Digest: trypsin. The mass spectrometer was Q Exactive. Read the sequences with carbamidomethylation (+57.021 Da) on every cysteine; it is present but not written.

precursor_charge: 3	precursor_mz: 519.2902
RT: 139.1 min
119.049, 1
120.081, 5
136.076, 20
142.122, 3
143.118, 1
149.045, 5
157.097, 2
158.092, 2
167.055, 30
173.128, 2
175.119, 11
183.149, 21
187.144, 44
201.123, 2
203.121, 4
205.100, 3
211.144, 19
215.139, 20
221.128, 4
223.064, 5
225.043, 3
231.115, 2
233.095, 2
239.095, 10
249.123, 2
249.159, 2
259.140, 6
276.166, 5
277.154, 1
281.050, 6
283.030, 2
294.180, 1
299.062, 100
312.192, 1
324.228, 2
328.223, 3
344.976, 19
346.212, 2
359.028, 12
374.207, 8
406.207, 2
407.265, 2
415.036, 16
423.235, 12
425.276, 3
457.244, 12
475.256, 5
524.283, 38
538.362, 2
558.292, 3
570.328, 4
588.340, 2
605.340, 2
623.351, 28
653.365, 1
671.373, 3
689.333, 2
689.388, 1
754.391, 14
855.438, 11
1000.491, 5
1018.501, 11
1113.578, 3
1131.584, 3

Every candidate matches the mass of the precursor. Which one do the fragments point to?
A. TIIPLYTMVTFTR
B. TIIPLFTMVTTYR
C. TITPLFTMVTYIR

Candidate A, TIIPLYTMVTFTR.

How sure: confident, 99%
Peak labels: 120.081: immonium F; 136.076: immonium Y; 158.092: y1-17; 173.128: VT-28 internal; 175.119: y1; 183.149: IP-28 internal; 187.144: a2; 201.123: VT internal; 203.121: MV-28 internal; 205.100: TM-28 internal; 211.144: IP internal; 215.139: b2; 221.128: TF-28 internal; 231.115: MV internal; 233.095: TM internal; 249.123: TF internal; 249.159: LY-28 internal; 259.140: y2-17; 276.166: y2; 277.154: LY internal; 324.228: IIP internal; 328.223: b3; 374.207: PLY internal; 406.207: y3-17; 407.265: b4-18; 423.235: y3; 425.276: b4; 475.256: PLYT internal; 524.283: y4; 538.362: b5; 605.340: y5-18; 623.351: y5; 754.391: y6; 855.438: y7; 1000.491: y8-18; 1018.501: y8; 1113.578: y9-18; 1131.584: y9